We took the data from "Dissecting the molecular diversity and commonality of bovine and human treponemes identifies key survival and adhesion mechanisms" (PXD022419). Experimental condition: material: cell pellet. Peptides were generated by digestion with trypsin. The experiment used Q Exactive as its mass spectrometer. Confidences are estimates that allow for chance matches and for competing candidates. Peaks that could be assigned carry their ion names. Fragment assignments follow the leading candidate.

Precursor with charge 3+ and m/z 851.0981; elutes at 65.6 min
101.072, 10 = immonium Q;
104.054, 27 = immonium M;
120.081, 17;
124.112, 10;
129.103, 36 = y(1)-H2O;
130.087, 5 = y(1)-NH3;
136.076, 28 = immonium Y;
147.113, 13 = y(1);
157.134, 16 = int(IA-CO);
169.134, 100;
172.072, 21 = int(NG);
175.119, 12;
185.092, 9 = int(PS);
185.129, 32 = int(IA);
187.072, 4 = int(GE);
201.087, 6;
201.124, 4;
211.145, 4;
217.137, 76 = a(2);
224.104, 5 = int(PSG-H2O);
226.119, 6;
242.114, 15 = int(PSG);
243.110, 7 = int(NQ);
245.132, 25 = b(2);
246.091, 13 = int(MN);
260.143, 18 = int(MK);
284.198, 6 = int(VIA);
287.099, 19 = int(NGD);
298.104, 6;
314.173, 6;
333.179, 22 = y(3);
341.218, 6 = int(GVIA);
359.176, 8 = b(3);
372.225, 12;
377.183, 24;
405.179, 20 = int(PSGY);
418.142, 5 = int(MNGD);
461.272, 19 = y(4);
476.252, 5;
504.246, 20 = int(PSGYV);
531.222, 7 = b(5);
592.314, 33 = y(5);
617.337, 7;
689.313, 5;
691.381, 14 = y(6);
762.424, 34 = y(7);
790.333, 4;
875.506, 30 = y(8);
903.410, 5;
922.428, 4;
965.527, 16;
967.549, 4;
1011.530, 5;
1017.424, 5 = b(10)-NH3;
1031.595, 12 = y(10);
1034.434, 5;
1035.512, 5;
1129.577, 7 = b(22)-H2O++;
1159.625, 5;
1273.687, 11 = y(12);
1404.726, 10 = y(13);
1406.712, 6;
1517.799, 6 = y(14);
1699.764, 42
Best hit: LMNGDPSGYVLMNQGVIAVMKGEK
Assignment confidence: very high
Formula: C110H183N29O34S3; Calculated mass: 2550.2644 Da; Intensity explained: 67%; Backbone bonds with an ion: 14 of 23; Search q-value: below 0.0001